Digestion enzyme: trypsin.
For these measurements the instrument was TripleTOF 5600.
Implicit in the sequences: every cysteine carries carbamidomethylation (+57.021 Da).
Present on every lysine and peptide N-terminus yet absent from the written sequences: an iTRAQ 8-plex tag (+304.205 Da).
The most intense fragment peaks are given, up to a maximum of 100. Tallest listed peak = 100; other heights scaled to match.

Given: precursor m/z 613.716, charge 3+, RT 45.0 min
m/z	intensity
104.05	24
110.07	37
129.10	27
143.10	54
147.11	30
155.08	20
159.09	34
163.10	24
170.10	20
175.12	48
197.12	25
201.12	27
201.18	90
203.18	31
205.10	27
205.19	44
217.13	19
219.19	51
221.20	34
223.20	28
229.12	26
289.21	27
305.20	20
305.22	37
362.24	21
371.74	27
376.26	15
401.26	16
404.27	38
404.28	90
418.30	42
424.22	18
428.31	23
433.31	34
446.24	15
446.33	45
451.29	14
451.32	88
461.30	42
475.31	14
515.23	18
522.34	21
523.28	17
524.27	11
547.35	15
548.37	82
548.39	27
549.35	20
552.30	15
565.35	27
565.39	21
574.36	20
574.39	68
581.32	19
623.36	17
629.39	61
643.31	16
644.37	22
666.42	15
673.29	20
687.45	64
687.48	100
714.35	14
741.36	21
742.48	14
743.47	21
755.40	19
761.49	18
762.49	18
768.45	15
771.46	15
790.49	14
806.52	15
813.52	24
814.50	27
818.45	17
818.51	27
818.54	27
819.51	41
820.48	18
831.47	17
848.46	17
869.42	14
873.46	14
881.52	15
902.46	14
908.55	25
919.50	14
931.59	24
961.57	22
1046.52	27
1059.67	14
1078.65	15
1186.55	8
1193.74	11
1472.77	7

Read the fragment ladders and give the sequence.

Precursor m/z 613.716, charge 3+, neutral mass 1838.126 Da.

y series, read from the C-terminus, starting from water plus a proton (19.018):
y1 451.32: +432.30 = K(+304.21)
y2 548.37: +97.05 = P
y(n) 761.49: +213.12 = a gap, perhaps G + R, or N + V
y(n) 908.55: +147.06 = F
Between the last y ion and the whole peptide (MH+): 930.58 = unidentified residues

b series read N-terminus first; origin at a proton (1.007):
b1 362.24: +361.23 = G with the terminal +304.21
b2 461.30: +99.06 = V
b3 574.39: +113.09 = L/I
b4 687.48: +113.09 = L/I
b5 818.51: +131.03 = M
b6 931.59: +113.08 = L/I
b7 1078.65: +147.06 = F

Reading, N- to C-terminus: GVLLMLF{213.12}PK (unresolved stretches are given as masses). Read L as L or I.

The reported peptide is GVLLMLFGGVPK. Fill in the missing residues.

- GGV: calculated 213.111, observed 213.12
Whole peptide: calculated 1838.131 Da, measured 1838.126.

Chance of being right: 99%
Matched peaks: y(1) (451.32), y(2) (548.37), y(5) (761.49), y(6) (908.55), b(1) (362.24), b(2) (461.30), b(3) (574.39), b(4) (687.48), b(5) (818.51), b(6) (931.59), b(7) (1078.65), a(2) (433.31)